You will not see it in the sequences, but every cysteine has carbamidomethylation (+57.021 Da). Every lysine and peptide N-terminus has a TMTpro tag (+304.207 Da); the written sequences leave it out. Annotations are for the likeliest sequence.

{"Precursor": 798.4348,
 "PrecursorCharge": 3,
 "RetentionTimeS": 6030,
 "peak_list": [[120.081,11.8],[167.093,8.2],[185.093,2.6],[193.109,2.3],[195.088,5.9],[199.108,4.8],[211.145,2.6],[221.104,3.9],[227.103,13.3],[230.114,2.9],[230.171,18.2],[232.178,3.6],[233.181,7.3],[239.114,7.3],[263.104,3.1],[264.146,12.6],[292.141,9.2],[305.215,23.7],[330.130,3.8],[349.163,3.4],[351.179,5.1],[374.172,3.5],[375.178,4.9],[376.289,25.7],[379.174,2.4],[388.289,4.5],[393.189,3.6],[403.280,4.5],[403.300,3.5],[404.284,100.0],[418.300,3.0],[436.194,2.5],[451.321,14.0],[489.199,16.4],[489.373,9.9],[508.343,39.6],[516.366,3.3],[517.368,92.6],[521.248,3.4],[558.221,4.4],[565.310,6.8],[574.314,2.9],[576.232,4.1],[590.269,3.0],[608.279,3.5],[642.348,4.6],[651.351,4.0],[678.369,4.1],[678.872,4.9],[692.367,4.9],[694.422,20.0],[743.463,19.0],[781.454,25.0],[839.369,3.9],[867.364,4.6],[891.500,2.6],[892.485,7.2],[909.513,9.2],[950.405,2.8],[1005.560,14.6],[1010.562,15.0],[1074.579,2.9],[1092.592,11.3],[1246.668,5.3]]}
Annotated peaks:
ion	m/z
y1	451.321
y2	508.343
y3	694.422
y4	781.454
y5	909.513
y6	1010.562
y7++	574.314
y9++	651.351
b1	404.284
b2	517.368
b4	743.463
b6	1005.560
b7	1092.592
b9	1246.668
b10++	692.367
y5-H2O	891.500
y5-NH3	892.485
y7-H2O++	565.310
y9-H2O++	642.348
b7-H2O	1074.579
a1	376.289
a2	489.373
int(GH-CO)	167.093
int(SP)	185.093
int(GH)	195.088
int(PE-CO)	199.108
int(IP)	211.145
int(HT-H2O)	221.104
int(PE)	227.103
int(TQ)	230.114
int(HT)	239.114
int(FD)	263.104
int(PGH)	292.141
int(PEF)	374.172
int(SPGH)	379.174
int(PGHT)	393.189
int(PEFD)	489.199
int(PGHTQ)	521.248
int(PEFDS)	576.232
int(PGHTQS)	608.279
imm(F)	120.081
whole tag	305.215
Interpretation: VIPEFDSPGHTQSWGK, 99%
Mods: only the fixed ones | Formula: C97[13C]14H167N23[15N]4O31 | Calculated mass: 2392.2672 Da | Precursor error: +6.4 ppm | Intensity explained: 84%

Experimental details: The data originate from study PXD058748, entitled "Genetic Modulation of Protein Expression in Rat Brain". Material from Rattus norvegicus was analysed. Experimental condition: material: whole brain. Proteins were proteolysed with trypsin. Spectra were recorded on Orbitrap Fusion using HCD fragmentation.